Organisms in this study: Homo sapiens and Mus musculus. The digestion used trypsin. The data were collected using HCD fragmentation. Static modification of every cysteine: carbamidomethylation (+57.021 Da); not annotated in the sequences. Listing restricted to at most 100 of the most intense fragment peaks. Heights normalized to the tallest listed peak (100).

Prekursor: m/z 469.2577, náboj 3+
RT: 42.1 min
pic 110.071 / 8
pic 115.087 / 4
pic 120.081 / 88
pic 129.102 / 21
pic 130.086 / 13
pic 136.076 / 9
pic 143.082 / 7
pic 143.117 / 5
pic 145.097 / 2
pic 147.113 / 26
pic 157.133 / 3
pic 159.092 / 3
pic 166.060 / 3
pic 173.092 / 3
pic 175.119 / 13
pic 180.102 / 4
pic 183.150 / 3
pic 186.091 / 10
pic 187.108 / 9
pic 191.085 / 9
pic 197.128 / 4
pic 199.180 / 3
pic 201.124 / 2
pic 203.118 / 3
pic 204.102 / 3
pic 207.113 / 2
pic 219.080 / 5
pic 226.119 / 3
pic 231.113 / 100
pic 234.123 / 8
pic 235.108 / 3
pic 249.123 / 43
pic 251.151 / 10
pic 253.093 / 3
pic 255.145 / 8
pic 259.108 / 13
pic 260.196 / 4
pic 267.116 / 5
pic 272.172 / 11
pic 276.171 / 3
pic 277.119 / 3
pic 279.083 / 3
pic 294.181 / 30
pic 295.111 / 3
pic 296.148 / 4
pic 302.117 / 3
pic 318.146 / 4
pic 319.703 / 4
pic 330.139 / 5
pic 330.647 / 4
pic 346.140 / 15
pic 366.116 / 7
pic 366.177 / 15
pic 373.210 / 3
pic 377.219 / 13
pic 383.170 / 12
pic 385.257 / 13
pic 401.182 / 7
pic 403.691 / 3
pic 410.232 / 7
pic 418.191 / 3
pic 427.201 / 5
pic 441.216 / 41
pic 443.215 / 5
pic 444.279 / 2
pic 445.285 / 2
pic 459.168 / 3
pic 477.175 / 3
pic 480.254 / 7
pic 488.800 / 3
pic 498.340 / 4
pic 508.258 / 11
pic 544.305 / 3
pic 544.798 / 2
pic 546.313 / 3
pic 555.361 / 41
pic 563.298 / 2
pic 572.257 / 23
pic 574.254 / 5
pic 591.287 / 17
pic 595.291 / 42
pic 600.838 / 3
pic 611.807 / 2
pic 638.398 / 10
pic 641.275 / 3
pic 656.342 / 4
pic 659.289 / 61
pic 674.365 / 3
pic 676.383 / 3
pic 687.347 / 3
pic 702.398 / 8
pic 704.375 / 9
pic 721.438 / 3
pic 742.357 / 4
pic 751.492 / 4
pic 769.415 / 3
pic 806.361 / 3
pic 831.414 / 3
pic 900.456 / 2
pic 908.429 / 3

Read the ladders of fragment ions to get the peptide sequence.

The precursor ion at m/z 469.2577 carries charge 3+, so its neutral mass is 1404.751 Da.

y series, read from the C-terminus, beginning at water plus a proton (19.018):
y1 175.119: +156.101 = R
y2 272.172: +97.053 = P
y3 385.257: +113.085 = L/I
y4 498.340: +113.083 = L/I
y5 555.361: +57.021 = G
y6 702.398: +147.037 = M(+15.99)
Step from the final y ion to the whole peptide (MH+): 703.36 = residues left unassigned

b ions: N-terminus first, starting mass one proton (1.007):
b2 251.151: +250.144 = possibly H + L/I
b3 366.177: +115.026 = D
b5 591.287: +225.110 = possibly P + Q
b6 704.375: +113.088 = L/I
b8 908.429: +204.054 = possibly G + M(+15.99)

Result: [250.144 Da]D[225.110 Da]LM[+15.9949]GLLPR, incomplete where a mass is shown. L is written for L/I.

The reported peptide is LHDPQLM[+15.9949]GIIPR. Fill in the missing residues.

The gap of 250.144 is LH, calculated 250.143.
The gap of 225.110 is PQ, calculated 225.111.
Total: 1404.755 Da calculated, 1404.751 Da from the precursor.

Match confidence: confident, 99%
What each peak is: 555.361 -> y(5), 591.287 -> b(5), 366.177 -> b(3), 175.119 -> y(1), 385.257 -> y(3), 272.172 -> y(2), 638.398 -> y(6)-64, 251.151 -> b(2), 704.375 -> b(6), 702.398 -> y(6), 255.145 -> y(2)-17, 110.071 -> immonium H, 498.340 -> y(4), 296.148 -> b(5)^2, 687.347 -> b(6)-17, 908.429 -> b(8), 563.298 -> a(5)
Apparently also in the isolation window: EFSMM[+15.9949]FK, charge 2, m/z 468.20; its peaks: 147.113 -> y(1), 277.119 -> b(2), 294.181 -> y(2), 441.216 -> y(3), 572.257 -> y(4), 659.289 -> y(5), 806.361 -> y(6)